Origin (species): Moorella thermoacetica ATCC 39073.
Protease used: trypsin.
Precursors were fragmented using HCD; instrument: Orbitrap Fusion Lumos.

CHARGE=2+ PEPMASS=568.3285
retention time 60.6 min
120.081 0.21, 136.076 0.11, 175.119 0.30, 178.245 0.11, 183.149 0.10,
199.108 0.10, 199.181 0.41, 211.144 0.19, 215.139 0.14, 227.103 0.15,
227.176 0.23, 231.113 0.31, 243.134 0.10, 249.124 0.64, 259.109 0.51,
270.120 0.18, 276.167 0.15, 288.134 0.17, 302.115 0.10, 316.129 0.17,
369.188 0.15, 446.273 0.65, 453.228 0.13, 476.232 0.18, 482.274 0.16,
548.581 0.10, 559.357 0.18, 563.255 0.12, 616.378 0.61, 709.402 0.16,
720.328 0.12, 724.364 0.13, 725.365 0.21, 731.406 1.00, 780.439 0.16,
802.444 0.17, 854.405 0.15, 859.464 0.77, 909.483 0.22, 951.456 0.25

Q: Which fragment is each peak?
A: 270.12 y(3) +GGH | 369.19 y(4) +V | 482.27 y(5) +L | 709.40 y(8) +GAV | 780.44 y(9) +A | 909.48 y(10) +E | 227.18 b(2) +IL | 199.18 a(2)

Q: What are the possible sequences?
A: ILEAGAVLVGGH
Confidence: secure, 99%
Other possibilities: none